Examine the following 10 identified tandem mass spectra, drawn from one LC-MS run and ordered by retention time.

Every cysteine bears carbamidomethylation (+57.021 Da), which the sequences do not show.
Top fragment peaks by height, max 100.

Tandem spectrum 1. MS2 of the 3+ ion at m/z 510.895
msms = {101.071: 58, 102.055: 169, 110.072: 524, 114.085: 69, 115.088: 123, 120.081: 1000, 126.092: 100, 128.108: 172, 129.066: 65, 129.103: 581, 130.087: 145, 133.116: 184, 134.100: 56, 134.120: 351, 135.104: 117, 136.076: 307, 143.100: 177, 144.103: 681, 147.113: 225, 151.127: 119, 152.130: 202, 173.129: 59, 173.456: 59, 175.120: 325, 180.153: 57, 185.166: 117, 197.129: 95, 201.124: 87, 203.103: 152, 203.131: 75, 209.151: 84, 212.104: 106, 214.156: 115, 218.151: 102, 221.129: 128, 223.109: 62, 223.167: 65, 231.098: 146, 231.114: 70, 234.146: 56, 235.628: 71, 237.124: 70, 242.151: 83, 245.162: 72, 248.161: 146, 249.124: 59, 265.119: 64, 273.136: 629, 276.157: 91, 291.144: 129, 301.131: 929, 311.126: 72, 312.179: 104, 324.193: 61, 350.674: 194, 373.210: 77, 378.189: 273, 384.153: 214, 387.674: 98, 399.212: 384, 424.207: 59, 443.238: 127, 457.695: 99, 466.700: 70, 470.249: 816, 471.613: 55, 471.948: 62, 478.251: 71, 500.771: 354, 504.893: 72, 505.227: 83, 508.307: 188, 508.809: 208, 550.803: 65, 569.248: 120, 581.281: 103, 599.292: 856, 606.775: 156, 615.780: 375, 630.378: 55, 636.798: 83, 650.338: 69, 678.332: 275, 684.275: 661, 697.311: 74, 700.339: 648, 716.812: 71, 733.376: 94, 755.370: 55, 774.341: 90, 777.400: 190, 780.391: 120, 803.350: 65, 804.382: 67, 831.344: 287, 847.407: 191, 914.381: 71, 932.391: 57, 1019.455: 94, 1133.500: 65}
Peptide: HYPNGDFTEASHR
Chance of being right: 99%
Ion assignments: 120.081 is Imm-F | 301.131 is b2 | 599.292 is y5 | 470.249 is y4 | 684.275 is b6 | 700.339 is y6 | 273.136 is a2 | 110.072 is Imm-H | 399.212 is y3 | 615.780 is y11++ | 175.120 is y1 | 136.076 is Imm-Y | 831.344 is b7 | 384.153 is int(PNGD) | 350.674 is y6++ | 847.407 is y7 | 102.055 is Imm-E | 606.775 is y11-H2O++ | 203.103 is int(TE-CO) | 231.098 is int(TE) | 291.144 is y5-H2O++ | 221.129 is int(FT-CO) | 569.248 is b5 | 212.104 is int(PN) | 312.179 is y2 | 581.281 is y5-H2O | 457.695 is b8-H2O++ | 1019.455 is y9 | 505.227 is parent-H2O+++ M+1 | 697.311 is y12++ | 504.893 is parent-H2O+++ | 914.381 is b8-H2O | 235.628 is y4++ | 466.700 is b8++ | 231.114 is int(FT-H2O) | 1133.500 is y10 | 803.350 is a7 | 249.124 is int(FT) | 424.207 is y7++ | 932.391 is b8

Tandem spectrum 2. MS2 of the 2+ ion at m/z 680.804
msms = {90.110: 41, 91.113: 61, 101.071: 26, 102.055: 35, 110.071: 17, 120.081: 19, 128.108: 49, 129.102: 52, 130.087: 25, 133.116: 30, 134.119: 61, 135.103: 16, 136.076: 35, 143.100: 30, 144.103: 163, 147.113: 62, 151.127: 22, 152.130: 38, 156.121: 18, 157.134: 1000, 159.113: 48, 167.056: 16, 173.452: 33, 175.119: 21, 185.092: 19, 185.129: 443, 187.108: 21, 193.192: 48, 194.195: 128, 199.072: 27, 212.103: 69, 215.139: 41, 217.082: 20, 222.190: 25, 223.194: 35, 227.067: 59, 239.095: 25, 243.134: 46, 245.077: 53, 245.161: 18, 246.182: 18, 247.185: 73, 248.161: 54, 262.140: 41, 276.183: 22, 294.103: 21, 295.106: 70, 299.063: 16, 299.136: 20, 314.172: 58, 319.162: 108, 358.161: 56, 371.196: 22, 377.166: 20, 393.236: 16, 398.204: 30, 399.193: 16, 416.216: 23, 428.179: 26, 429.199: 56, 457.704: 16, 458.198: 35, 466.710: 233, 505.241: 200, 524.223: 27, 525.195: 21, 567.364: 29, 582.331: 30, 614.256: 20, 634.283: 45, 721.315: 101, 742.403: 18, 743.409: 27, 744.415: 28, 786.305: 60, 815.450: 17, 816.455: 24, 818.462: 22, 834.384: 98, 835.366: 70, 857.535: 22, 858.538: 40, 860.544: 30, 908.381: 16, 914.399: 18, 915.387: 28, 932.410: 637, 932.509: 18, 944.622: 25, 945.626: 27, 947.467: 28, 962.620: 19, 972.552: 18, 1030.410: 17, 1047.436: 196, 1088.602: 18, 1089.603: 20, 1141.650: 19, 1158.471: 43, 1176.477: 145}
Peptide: ALEDPNSEWGDK
Chance of being right: 99%
Ion assignments: 157.134 is a2 | 932.410 is y8 | 185.129 is b2 | 466.710 is y8++ | 505.241 is y4 | 1047.436 is y9 | 1176.477 is y10 | 319.162 is y3 | 721.315 is y6 | 835.366 is y7 | 212.103 is int(PN) | 147.113 is y1 | 227.067 is int(ED-H2O) | 314.172 is b3 | 429.199 is b4 | 358.161 is int(LED) | 245.077 is int(ED) | 129.102 is y1-H2O | 243.134 is int(LE) | 634.283 is y5 | 1158.471 is y10-H2O | 215.139 is int(LE-CO) | 262.140 is y2 | 458.198 is y8-NH3++ | 102.055 is Imm-E | 915.387 is y8-NH3 | 524.223 is y9++ | 199.072 is int(SE-H2O) | 428.179 is int(PNSE) | 130.087 is y1-NH3 | 299.136 is int(PNS) | 614.256 is int(PNSEW) | 217.082 is int(SE) | 914.399 is y8-H2O | 1030.410 is y9-NH3 | 457.704 is y8-H2O++

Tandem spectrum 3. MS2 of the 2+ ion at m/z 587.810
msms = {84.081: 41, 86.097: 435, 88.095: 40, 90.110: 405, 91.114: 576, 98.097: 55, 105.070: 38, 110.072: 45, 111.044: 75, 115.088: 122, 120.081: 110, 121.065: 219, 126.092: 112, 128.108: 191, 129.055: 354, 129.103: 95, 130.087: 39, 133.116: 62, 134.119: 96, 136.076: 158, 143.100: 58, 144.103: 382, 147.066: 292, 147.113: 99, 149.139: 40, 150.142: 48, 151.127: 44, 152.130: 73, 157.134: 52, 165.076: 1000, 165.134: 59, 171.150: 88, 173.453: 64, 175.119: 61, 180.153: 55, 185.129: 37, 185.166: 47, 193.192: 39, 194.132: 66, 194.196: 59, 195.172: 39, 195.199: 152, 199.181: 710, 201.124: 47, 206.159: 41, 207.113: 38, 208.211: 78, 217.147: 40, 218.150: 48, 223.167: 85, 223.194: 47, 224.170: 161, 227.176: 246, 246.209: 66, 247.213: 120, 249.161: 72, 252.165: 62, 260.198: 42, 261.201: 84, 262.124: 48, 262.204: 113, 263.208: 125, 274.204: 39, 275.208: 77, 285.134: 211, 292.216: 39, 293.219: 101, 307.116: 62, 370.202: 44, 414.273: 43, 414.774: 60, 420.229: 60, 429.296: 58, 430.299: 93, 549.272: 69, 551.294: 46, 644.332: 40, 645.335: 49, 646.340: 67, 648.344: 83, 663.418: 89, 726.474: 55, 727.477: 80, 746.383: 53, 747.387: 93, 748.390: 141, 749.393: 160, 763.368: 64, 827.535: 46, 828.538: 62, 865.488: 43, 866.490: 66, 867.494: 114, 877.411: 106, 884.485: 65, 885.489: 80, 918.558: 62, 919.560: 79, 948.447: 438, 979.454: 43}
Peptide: LIANDVECIK
Chance of being right: 99%
Ion assignments: 199.181 is a2 | 948.447 is y8 | 86.097 is Imm-L/I | 227.176 is b2 | 877.411 is y7 | 147.113 is y1 | 129.103 is y1-H2O | 648.344 is y5 | 549.272 is y4 | 763.368 is y6 | 420.229 is y3 | 260.198 is y2 | 84.081 is Imm-K-NH3 | 130.087 is y1-NH3

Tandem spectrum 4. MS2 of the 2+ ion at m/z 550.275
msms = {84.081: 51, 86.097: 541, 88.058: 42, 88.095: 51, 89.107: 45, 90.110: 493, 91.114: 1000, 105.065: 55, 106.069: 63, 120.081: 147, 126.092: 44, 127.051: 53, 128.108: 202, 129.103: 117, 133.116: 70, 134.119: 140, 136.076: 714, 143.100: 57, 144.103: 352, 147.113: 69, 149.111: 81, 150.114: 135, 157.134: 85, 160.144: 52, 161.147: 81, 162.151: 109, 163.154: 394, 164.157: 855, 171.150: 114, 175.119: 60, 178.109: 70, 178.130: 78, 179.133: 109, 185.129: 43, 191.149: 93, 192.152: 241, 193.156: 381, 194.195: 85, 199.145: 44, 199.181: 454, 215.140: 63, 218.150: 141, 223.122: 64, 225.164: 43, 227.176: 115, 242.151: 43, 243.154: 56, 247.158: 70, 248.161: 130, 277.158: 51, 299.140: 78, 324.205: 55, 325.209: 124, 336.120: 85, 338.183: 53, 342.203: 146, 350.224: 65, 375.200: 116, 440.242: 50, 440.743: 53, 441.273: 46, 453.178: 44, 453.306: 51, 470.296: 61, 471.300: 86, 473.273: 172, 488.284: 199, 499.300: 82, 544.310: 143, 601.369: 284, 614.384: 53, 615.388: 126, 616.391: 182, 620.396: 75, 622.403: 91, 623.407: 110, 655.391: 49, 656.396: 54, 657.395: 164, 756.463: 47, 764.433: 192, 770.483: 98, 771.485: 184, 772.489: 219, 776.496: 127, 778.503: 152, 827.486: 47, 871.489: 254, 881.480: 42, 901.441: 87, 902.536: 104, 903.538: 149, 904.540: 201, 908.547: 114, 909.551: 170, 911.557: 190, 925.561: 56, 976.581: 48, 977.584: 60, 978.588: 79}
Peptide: GDYYLLNGGK
Chance of being right: 98%
Ion assignments: 136.076 is Imm-Y | 86.097 is Imm-L/I | 601.369 is y6 | 488.284 is y5 | 764.433 is y7 | 129.103 is y1-H2O | 375.200 is y4 | 336.120 is b3 | 147.113 is y1 | 84.081 is Imm-K-NH3

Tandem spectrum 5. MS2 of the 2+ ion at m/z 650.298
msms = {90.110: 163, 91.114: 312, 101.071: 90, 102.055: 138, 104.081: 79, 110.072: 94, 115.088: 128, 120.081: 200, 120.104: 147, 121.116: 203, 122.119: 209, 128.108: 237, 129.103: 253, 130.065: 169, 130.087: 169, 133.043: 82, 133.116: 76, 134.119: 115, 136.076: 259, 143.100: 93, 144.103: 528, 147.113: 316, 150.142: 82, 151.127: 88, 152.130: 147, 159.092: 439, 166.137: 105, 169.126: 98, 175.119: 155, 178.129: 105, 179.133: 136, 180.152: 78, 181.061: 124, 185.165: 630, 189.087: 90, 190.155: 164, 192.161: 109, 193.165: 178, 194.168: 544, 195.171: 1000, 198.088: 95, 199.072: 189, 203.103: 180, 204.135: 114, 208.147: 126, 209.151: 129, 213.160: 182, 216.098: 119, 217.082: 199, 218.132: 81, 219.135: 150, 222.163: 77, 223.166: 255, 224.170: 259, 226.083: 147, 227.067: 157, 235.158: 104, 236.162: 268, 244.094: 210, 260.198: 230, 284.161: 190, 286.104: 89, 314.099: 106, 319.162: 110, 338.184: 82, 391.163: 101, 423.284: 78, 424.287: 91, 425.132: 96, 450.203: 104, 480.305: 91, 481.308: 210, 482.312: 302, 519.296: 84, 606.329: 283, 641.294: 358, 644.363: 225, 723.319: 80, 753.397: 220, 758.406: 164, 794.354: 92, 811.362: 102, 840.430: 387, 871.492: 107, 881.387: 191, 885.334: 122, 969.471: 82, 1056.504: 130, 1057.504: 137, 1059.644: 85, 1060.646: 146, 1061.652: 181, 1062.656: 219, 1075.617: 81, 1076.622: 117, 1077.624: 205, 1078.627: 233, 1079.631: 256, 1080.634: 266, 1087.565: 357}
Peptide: QDSESFSCVLK
Chance of being right: 99%
Ion assignments: 840.430 is y7 | 641.294 is parent-H2O++ | 147.113 is y1 | 606.329 is y5 | 129.103 is y1-H2O | 260.198 is y2 | 753.397 is y6 | 244.094 is b2 | 120.081 is Imm-F | 130.087 is y1-NH3 | 227.067 is b2-NH3 | 226.083 is b2-H2O | 102.055 is Imm-E | 1057.504 is y9 M+1 | 1056.504 is y9 | 216.098 is a2 | 314.099 is b3-NH3 | 101.071 is a1 | 519.296 is y4 | 969.471 is y8 | 133.043 is Imm-C(cam)

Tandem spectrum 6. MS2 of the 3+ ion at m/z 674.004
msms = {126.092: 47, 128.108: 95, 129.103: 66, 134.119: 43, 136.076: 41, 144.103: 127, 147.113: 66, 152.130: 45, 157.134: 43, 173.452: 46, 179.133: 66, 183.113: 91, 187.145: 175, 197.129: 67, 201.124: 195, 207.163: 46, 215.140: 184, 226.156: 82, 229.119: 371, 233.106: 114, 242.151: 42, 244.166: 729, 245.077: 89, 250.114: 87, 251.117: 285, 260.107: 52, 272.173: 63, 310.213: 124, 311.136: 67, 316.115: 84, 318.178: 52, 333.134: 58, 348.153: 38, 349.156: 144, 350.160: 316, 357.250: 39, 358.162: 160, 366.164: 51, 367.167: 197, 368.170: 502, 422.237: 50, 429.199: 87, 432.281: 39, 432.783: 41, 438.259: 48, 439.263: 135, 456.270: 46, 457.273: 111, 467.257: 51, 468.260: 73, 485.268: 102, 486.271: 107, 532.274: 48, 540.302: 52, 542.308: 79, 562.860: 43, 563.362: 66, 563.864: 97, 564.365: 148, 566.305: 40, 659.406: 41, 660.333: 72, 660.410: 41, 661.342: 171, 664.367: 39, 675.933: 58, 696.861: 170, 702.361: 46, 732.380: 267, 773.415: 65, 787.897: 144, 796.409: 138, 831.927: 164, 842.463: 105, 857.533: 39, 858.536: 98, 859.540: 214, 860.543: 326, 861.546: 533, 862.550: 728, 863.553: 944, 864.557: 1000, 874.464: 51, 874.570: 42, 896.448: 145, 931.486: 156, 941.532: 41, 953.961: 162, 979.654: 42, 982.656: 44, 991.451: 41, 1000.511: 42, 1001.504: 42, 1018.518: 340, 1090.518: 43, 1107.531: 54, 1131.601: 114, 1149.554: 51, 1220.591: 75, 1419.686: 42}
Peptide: LDEAQAAGADHVGGEELIPK
Chance of being right: 99%
Ion assignments: 244.166 is y2 | 229.119 is b2 | 732.380 is y15++ | 201.124 is a2 | 661.342 is y13++ | 696.861 is y14++ | 831.927 is y17++ | 953.961 is y19++ | 358.162 is b3 | 896.448 is y18++ | 787.897 is y16-NH3++ | 796.409 is y16++ | 842.463 is y8 | 429.199 is b4 | 316.115 is int(DEA) | 226.156 is y2-H2O | 129.103 is y1-H2O | 147.113 is y1 | 941.532 is y9 | 357.250 is y3

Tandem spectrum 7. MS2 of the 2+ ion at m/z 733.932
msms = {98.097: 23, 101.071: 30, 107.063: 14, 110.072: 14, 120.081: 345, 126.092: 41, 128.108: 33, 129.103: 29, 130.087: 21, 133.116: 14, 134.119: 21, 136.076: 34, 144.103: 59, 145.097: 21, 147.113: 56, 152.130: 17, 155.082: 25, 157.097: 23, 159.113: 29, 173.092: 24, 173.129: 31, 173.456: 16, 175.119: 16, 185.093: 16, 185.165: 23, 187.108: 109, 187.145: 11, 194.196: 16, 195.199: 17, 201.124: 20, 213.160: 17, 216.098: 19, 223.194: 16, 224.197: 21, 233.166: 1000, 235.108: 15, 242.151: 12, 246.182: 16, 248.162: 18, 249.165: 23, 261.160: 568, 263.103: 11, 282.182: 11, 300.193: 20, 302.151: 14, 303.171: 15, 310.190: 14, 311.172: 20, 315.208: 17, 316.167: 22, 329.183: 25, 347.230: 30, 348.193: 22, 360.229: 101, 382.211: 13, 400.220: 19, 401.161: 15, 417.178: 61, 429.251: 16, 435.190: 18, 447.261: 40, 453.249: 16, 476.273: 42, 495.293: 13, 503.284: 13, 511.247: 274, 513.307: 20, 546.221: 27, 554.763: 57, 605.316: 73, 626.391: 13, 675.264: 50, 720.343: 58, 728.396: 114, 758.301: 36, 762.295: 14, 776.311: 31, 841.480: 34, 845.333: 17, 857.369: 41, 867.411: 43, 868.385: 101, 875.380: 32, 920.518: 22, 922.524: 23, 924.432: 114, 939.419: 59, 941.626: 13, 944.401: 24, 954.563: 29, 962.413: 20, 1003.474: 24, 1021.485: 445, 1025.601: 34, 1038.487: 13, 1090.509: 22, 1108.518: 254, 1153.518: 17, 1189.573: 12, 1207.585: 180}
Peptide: ISQLALLPQGAVEK
Chance of being right: 90%
Ion assignments: 728.396 is y7 | 147.113 is y1 | 841.480 is y8 | 1025.601 is y10 | 173.129 is a2 | 101.071 is Imm-Q | 129.103 is y1-H2O | 954.563 is y9 | 329.183 is b3 | 130.087 is y1-NH3 | 201.124 is b2 | 513.307 is b5 | 311.172 is b3-H2O | 626.391 is b6 | 503.284 is y5 | 495.293 is b5-H2O

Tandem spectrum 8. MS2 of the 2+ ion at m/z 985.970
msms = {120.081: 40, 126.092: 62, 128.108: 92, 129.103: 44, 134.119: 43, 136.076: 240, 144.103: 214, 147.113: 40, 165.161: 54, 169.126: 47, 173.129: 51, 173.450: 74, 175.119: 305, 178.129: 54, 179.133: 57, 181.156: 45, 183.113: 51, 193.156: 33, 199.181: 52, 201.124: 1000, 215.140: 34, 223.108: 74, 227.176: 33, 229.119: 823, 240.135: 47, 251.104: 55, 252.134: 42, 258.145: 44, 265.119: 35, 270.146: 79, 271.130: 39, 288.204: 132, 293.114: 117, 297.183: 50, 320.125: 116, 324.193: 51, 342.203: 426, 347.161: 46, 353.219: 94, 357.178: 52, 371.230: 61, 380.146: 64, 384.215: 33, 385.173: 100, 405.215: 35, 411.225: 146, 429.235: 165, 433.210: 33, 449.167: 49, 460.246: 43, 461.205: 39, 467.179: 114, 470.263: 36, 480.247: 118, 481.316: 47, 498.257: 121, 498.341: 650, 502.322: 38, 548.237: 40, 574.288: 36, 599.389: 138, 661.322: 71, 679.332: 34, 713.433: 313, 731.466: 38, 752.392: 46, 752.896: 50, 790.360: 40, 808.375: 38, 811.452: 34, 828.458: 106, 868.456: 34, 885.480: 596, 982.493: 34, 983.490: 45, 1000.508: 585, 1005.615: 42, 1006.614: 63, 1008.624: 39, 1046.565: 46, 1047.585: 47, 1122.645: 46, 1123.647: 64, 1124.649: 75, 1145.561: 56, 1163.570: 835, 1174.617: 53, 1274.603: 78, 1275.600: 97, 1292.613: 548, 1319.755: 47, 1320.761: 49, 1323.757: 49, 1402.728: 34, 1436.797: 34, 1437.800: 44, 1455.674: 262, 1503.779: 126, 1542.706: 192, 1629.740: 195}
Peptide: DLLSSYEYDGDNTPIIR
Chance of being right: 99%
Ion assignments: 201.124 is a2 | 1163.570 is y10 | 229.119 is b2 | 498.341 is y4 | 885.480 is y8 | 1000.508 is y9 | 1292.613 is y11 | 342.203 is b3 | 713.433 is y6 | 175.119 is y1 | 1455.674 is y12 | 136.076 is Imm-Y | 1629.740 is y14 | 1542.706 is y13 | 429.235 is b4 | 411.225 is b4-H2O | 599.389 is y5 | 288.204 is y2 | 498.257 is b5-H2O | 293.114 is int(YE) | 467.179 is int(SSYE) | 828.458 is y7 | 1275.600 is y11-NH3 | 1274.603 is y11-H2O | 223.108 is int(SY-CO) | 661.322 is b6-H2O | 380.146 is int(SYE) | 1145.561 is y10-H2O | 251.104 is int(SY) | 199.181 is int(LL-CO) | 324.193 is b3-H2O | 481.316 is y4-NH3 | 983.490 is y9-NH3 | 790.360 is b7-H2O | 808.375 is b7 | 265.119 is int(YE-CO) | 868.456 is y8-NH3 | 982.493 is y9-H2O | 679.332 is b6 | 227.176 is int(LL)

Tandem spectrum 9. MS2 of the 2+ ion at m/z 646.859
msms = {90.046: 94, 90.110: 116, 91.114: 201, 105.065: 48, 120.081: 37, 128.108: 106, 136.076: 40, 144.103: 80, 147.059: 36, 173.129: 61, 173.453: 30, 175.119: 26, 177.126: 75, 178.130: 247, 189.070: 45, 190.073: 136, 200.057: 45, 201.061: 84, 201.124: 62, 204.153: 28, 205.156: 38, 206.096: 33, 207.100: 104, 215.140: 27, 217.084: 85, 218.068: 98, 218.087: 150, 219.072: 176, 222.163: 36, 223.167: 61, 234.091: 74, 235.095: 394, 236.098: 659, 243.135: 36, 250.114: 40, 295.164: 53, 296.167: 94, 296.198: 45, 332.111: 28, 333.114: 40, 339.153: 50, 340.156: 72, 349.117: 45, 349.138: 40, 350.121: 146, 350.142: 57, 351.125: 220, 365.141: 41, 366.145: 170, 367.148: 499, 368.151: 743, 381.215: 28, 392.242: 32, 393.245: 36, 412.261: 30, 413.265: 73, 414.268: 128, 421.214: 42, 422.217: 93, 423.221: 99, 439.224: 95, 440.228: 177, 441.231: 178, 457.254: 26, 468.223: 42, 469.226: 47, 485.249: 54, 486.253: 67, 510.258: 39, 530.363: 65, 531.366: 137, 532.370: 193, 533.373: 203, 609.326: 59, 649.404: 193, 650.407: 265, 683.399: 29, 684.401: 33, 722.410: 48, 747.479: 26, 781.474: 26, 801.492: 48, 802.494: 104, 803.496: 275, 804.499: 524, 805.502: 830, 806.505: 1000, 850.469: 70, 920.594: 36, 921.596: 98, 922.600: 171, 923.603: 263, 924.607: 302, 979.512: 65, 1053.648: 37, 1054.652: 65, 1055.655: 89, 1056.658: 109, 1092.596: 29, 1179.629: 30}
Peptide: LSLEQIVEYAK
Chance of being right: 90%
Ion assignments: 850.469 is y7 | 979.512 is y8 | 201.124 is b2 | 173.129 is a2 | 609.326 is y5 | 722.410 is y6 | 296.198 is b3-H2O | 136.076 is Imm-Y | 510.258 is y4 | 684.401 is b6 | 1179.629 is y10 | 1092.596 is y9 | 381.215 is y3

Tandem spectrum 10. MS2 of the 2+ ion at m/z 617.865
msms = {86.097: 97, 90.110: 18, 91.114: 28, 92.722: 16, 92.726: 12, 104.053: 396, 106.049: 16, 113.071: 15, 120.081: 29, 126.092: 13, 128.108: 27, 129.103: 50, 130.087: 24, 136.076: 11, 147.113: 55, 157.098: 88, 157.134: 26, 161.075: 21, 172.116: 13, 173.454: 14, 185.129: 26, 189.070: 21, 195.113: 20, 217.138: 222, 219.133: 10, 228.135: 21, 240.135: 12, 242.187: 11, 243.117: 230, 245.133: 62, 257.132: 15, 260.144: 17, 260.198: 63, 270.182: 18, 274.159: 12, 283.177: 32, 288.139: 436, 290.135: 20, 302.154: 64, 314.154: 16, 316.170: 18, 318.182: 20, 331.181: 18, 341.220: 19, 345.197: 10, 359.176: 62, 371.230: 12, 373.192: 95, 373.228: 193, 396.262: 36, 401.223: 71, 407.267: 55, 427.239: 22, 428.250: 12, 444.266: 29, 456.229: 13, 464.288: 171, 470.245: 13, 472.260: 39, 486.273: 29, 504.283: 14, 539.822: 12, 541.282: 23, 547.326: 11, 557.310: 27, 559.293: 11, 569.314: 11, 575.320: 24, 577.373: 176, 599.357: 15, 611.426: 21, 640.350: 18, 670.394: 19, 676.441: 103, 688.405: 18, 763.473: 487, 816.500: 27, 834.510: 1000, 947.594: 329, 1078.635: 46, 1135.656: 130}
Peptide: VGMIASVLGFLK
Chance of being right: 99%
Ion assignments: 834.510 is y8 | 763.473 is y7 | 288.139 is b3 | 104.053 is Imm-M | 947.594 is y9 | 217.138 is int(MI-CO) | 373.228 is a4 | 577.373 is y5 | 464.288 is y4 | 1135.656 is y11 | 676.441 is y6 | 86.097 is Imm-L/I | 373.192 is int(GMIA) | 157.098 is b2 | 401.223 is b4 | 302.154 is int(GMI) | 260.198 is y2 | 245.133 is int(MI) | 407.267 is y3 | 147.113 is y1 | 129.103 is a2 | 1078.635 is y10 | 472.260 is b5 | 444.266 is a5 | 120.081 is Imm-F | 816.500 is y8-H2O | 157.134 is int(IA-CO) | 185.129 is int(IA) | 130.087 is y1-NH3 | 541.282 is b6-H2O | 161.075 is int(GM-CO) | 189.070 is int(GM) | 318.182 is int(LGF) | 316.170 is int(MIA) | 270.182 is int(VLG) | 640.350 is b7-H2O | 260.144 is a3 | 539.822 is y10++ | 371.230 is int(IASV) | 242.187 is y2-H2O | 559.293 is b6

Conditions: Sample details: organism: mouse cecal microbiota; treatment: 100% U-13C glucose labelling; medium: deoxygenated M9 medium with 0.3 g/L sodium thioglycolate; setting: anaerobic incubation. Digestion of the proteins employed trypsin. Fragmentation was carried out by HCD, with Orbitrap Fusion Lumos as the instrument.